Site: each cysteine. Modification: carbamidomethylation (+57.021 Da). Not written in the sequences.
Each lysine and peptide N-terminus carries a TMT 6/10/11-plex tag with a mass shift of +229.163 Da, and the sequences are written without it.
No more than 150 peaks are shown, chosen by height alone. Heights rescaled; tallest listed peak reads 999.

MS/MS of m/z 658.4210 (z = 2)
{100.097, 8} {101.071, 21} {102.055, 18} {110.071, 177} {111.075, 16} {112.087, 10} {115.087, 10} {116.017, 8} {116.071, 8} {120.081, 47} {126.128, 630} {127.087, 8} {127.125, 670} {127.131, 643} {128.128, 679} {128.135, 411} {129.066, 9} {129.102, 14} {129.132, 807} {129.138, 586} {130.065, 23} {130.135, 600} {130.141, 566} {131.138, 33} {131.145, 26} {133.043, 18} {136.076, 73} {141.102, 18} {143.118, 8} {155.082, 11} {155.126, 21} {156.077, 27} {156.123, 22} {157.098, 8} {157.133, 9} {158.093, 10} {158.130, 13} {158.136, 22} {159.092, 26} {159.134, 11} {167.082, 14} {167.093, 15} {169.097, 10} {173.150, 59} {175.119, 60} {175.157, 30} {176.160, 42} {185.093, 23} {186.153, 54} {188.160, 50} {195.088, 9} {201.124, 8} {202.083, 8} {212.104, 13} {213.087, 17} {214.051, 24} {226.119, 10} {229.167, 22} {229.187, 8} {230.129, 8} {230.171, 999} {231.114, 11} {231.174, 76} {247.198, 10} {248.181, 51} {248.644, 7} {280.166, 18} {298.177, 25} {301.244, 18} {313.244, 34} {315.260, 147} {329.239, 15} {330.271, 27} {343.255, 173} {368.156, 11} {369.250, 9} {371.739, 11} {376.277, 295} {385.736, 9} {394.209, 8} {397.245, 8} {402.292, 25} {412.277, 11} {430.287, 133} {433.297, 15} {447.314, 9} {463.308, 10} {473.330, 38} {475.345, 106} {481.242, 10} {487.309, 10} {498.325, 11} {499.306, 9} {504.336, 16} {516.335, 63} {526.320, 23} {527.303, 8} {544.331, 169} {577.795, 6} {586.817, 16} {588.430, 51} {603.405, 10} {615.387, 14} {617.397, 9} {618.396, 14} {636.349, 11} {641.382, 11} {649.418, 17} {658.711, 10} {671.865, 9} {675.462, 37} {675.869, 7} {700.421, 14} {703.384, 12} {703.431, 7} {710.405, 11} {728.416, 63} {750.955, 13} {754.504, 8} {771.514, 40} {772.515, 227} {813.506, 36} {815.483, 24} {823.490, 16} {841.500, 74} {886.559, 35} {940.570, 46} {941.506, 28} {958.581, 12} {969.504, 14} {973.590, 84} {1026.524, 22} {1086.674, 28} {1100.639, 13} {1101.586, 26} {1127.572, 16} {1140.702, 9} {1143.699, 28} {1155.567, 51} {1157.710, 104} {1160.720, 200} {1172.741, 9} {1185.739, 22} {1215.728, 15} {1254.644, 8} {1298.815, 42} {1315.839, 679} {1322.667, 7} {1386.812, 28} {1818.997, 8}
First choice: LSNPSLVK (secure, 99%)
Modified residues: only the fixed ones; Formula: C54[13C]8H108N12[15N]2O16; Calculated mass: 1314.8277 Da; Error: -0.2 ppm; Organism: Homo sapiens; Precursor neutral mass: 1314.827 Da
Ion assignments:
y1: 376.277
y2: 475.345
y3: 588.430
y4: 675.462
y5: 772.515
y6: 886.559
y7: 973.590
b1: 343.255
b2: 430.287
b3: 544.331
b4: 641.382
b5: 728.416
b6: 841.500
b7: 940.570
y5-H2O: 754.504
b2-H2O: 412.277
b3-H2O: 526.320
b3-NH3: 527.303
b5-H2O: 710.405
b6-H2O: 823.490
a1: 315.260
a2: 402.292
a3: 516.335
a5: 700.421
a6: 813.506
p-H2O 2+: 649.418
p: 1315.839
int. PSL-H2O: 280.166
int. PSL: 298.177
int. PSLV: 397.245
whole tag: 230.171
reporter: 126.128
reporter: 127.125
reporter: 127.131
reporter: 128.128
reporter: 128.135
reporter: 129.132
reporter: 129.138
reporter: 130.135
reporter: 130.141
reporter: 131.138
reporter: 131.145
whole tag isotope: 231.174

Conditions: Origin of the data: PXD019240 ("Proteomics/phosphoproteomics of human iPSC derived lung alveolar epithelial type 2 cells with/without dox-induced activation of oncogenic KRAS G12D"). Organism(s): Homo sapiens. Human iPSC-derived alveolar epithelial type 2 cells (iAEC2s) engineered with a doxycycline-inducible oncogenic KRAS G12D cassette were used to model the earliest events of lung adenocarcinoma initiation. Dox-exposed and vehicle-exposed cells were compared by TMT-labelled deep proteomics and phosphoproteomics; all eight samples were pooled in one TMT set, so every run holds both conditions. The sample: strain: iPSC line with NKX2-1 GFP and SFTPC tdTomato reporters; material: iPSC-derived alveolar epithelial type 2 cells; genotype: doxycycline-inducible KRAS G12D in AAVS1; extract: whole proteome; tmt mix: doxycycline vs vehicle. Enzyme used for proteolysis: trypsin. Instrument: Q Exactive HF-X. These are deconvoluted peaks, so an ion of higher charge, the precursor included, can appear at its 1+ m/z.